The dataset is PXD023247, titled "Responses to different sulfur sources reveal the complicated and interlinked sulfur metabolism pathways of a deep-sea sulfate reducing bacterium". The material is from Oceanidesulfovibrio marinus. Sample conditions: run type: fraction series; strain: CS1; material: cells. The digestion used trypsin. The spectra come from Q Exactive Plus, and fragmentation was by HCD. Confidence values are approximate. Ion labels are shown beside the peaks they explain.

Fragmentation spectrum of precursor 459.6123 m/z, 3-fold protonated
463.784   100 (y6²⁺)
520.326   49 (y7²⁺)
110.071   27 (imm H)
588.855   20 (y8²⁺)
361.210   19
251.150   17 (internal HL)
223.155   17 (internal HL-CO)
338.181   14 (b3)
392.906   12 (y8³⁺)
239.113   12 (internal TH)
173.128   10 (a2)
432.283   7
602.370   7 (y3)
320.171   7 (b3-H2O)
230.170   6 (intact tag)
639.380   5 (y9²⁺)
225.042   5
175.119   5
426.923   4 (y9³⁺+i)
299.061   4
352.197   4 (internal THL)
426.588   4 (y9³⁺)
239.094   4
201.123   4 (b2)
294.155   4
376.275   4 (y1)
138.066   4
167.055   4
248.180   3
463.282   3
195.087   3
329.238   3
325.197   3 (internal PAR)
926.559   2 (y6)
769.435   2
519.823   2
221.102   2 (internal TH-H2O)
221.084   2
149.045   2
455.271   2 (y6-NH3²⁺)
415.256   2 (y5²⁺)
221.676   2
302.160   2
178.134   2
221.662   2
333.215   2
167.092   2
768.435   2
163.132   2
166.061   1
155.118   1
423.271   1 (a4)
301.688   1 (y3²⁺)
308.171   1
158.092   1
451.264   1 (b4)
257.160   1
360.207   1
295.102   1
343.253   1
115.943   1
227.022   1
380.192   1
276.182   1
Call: VTHLPARPEK(tmt), near certain, 99%
Cleavages seen: 7 of 9; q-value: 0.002; Neutral mass: 1375.815 Da